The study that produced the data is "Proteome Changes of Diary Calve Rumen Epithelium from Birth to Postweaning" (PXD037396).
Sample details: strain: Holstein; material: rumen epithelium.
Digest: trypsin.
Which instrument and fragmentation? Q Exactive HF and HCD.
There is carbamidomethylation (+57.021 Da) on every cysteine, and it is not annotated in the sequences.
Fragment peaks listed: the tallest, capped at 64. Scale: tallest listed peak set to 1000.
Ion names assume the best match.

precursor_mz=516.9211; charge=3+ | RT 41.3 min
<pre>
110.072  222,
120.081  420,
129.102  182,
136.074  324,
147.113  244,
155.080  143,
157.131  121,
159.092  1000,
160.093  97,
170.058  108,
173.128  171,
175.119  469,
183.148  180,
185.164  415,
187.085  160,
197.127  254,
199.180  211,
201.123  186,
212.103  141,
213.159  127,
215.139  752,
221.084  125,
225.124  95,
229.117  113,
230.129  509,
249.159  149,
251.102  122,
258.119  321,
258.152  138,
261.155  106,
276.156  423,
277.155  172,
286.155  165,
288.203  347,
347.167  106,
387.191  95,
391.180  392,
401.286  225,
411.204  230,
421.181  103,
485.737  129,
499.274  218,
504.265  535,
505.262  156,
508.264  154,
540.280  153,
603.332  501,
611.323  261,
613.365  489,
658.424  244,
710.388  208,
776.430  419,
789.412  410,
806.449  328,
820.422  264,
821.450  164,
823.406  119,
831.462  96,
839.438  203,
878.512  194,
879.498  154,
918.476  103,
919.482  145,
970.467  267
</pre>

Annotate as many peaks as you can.
y1 +R (175.119), y2 +L (288.203), y4 +HD (540.280), y5 +A (611.323), y6 +V (710.388), y7 +E (839.438), y8 +M (970.467), y8(2+) (485.737), imm(H) (110.072), imm(Y) (136.074)

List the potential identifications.
SSQYLMEVAHDLR, confident, 99%
Likely co-fragmented peptide: ELWVIDEK/2 at m/z 516.27, with y1 (147.113), y2 (276.156), y3 (391.180), y4 (504.265), y5 (603.332), y6 (789.412)